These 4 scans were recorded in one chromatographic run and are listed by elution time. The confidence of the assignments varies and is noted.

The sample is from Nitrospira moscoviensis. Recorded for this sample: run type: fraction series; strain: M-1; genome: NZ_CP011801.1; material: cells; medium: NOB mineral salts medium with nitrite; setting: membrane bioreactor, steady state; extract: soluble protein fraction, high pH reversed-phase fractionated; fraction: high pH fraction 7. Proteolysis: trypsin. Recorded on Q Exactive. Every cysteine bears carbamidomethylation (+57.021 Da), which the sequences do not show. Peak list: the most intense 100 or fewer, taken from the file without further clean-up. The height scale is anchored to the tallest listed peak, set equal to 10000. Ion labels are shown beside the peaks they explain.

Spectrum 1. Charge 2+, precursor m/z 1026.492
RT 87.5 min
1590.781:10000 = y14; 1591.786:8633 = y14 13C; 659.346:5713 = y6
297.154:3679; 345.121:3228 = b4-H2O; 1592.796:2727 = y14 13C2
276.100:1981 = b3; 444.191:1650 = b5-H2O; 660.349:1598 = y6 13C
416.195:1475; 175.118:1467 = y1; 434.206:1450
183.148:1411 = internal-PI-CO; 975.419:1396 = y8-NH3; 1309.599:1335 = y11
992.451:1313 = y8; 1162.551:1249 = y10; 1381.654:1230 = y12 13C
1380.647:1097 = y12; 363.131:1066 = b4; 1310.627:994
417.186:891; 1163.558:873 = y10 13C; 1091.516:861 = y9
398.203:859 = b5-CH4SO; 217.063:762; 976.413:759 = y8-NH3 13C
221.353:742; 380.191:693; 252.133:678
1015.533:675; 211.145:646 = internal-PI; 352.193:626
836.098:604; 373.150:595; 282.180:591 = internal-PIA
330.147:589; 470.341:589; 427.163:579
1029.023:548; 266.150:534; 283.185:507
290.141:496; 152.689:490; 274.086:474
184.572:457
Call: AGM[+15.9949]SVPIAFAVW[+31.9898]DGANIER - 90%
Explained intensity: 73% | Protein's organism: Nitrospira moscoviensis | Observed mass: 2050.969 Da

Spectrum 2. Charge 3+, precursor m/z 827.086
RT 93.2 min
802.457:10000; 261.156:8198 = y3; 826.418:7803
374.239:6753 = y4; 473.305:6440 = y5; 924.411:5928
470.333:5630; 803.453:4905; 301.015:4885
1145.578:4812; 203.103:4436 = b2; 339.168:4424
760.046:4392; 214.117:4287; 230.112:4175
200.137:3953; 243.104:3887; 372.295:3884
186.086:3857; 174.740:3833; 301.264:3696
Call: TTTTSM[+15.9949]VANVLAQGGLDPTMVIGGK selected as M+1 - 40% or TTTTSM[+15.9949]VAN[+0.9840]VLAQGGLDPTMVIGGK - 15% or another sequence or form - 45%
Deamidation and a 13C precursor both add about 1 Da.
Observed mass: 2478.236 Da (M+1 peak)

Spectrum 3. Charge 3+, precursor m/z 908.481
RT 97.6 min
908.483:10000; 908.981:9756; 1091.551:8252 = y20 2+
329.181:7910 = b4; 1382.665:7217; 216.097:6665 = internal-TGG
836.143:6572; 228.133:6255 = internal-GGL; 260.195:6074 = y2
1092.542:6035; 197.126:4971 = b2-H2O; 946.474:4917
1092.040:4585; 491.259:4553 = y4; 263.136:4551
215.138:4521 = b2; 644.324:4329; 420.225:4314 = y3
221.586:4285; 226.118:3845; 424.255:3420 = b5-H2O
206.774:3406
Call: LTGGLVGVLTEDGKTQLYSDALACIK selected as M+1 - 60% or another sequence or form - 40%
Observed mass: 2722.421 Da (M+1 peak)

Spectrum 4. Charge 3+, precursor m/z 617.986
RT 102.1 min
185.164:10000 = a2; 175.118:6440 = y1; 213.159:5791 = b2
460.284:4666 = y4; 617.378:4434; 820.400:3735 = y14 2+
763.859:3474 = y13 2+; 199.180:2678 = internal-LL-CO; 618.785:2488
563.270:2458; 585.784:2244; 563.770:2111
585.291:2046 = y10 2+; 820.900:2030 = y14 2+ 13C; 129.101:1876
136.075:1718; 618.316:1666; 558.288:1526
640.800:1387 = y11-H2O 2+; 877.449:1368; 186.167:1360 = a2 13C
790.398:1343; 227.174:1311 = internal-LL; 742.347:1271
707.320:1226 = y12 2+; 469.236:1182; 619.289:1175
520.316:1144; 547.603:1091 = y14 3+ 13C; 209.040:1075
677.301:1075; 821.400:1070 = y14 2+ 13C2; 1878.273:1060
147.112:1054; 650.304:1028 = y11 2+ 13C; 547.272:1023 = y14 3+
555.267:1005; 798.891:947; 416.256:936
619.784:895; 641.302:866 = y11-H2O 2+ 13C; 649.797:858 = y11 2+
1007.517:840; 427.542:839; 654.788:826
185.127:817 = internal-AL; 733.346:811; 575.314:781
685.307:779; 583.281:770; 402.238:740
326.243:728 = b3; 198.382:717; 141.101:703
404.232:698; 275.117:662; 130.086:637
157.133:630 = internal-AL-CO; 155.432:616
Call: VLLLDEPFAQIDALTR + a calcium ion in place of two protons (+37.947 Da) (site open) - 40% or another sequence or form - 60%
Observed mass: 1850.936 Da